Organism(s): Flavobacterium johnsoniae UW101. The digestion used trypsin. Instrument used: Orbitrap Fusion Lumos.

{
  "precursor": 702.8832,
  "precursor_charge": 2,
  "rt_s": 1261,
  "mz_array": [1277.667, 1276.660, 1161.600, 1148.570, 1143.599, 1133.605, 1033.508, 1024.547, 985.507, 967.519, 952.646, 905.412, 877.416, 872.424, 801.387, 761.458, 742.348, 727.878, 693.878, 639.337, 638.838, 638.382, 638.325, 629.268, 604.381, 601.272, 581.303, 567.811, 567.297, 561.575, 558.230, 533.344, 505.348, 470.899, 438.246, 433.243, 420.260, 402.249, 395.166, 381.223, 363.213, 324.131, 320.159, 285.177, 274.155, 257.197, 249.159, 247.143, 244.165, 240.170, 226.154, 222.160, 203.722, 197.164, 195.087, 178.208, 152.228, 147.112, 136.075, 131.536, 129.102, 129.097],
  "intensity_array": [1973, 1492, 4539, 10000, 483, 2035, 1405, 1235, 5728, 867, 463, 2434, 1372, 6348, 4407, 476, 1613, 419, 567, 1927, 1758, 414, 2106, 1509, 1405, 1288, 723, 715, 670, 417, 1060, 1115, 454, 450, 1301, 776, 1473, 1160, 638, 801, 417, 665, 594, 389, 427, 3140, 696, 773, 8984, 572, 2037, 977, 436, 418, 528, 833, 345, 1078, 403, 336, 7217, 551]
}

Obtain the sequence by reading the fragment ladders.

Charge 2+ and m/z 702.8832 put the neutral mass of the precursor at 1403.752 Da.

y series (read from the C-terminus; start 19.018, water plus a proton):
y1 147.112: +128.094 = K
y2 244.165: +97.053 = P
y3 381.223: +137.058 = H
y4 438.246: +57.023 = G
y6 638.325: +200.079 = perhaps A + E (order unknown)
y7 801.387: +163.062 = Y
y8 872.424: +71.037 = A
y9 985.507: +113.083 = L/I
y10 1148.570: +163.063 = Y
y11 1276.660: +128.090 = K
How far from the last y ion to MH+? 128.10 = K

The b series goes from the N-terminus, and its starting value is a proton (1.007):
b2 257.197: +256.190 = a gap consistent with K + K
b3 420.260: +163.063 = Y
b4 533.344: +113.084 = L/I
b5 604.381: +71.037 = A
b? 967.519: +363.138 = a stretch that the mass alone does not identify
b? 1024.547: +57.028 = G
b? 1161.600: +137.053 = H
Going from the last b ion to the whole peptide (MH+ minus water): 225.15 = perhaps K + P (order unknown)

The steps fix KKYLAY[200.079]GHPK, where a mass stands for residues that they leave open. I and L are not distinguished.

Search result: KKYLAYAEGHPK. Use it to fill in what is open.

200.079 Da is AE, whose residues add up to 200.080.
The peptide's calculated mass is 1403.756 Da.

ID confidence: 99%
Peak assignments: {"y10+": 1148.57, "y2+": 244.17, "y1-H2O+": 129.10, "y8+": 872.42, "y9+": 985.51, "b10+": 1161.60, "y7+": 801.39, "b2+": 257.20, "y6+": 638.33, "y2-H2O+": 226.15, "a10+": 1133.61, "y11+ isotope": 1277.67, "y11++ isotope": 639.34, "y11++": 638.84, "y11+": 1276.66, "b3+": 420.26, "b5+": 604.38, "y4+": 438.25, "b9+": 1024.55, "b3-H2O+": 402.25, "b4+": 533.34, "y1+": 147.11, "b8+": 967.52, "y3+": 381.22, "b10++": 581.30, "int(EGH)": 324.13, "int(AEGH)": 395.17, "b2-NH3+": 240.17, "precursor-H2O++": 693.88, "int(GH)": 195.09, "b10-H2O+": 1143.60, "a4+": 505.35, "y3-H2O+": 363.21, "imm. Y": 136.08}